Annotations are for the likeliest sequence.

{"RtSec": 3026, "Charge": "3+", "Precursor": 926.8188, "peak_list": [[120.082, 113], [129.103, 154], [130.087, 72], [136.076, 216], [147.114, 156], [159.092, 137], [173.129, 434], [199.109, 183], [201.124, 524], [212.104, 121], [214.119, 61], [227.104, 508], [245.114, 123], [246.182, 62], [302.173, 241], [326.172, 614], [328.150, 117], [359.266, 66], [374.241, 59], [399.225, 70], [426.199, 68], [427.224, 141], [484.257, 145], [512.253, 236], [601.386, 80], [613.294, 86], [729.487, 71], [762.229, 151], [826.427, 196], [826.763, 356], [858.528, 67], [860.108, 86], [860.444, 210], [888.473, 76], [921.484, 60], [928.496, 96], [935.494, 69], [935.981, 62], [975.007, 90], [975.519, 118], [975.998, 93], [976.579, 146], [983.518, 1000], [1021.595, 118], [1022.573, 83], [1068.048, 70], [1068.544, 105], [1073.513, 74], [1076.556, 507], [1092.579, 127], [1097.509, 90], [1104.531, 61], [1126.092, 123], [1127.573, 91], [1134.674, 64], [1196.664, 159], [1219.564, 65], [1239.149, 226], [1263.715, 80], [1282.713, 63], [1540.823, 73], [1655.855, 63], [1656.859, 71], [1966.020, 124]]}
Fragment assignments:
mz,ion
983.518,y16++
326.172,int PEV
201.124,b2
227.104,int PE
1076.556,y17++
173.129,a2
826.763,y20+++ isotope
302.173,b3
512.253,int PEVW
1239.149,y20++
136.076,imm. Y
860.444,y21+++ isotope
826.427,y20+++
199.109,int TP
147.114,y1
129.103,y1-H2O
159.092,imm. W
1966.020,y16
1126.092,y18++
212.104,int PN
1021.595,y8
328.150,int TPE
1068.544,y17-NH3++ isotope
975.007,y16-NH3++
860.108,y21+++
601.386,y5
1263.715,y10
1540.823,y12
130.087,y1-NH3
1656.859,y13 isotope
729.487,y6
399.225,b4
1068.048,y17-NH3++
426.199,int PNVD
858.528,y7
359.266,y3
1134.674,y9
1655.855,y13
246.182,y2
214.119,int NV
Likeliest peptide: SITPEVWPNVDNYELYEKLELVK (0.99)
PTMs: none
Molecular formula: C129H196N28O40
Error: +6.5 ppm
Explained intensity: 77%
Bonds covered: 17 of 22
Measured neutral mass: 2777.435 Da

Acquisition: Source organism: Homo sapiens. Spectra were acquired by HCD fragmentation.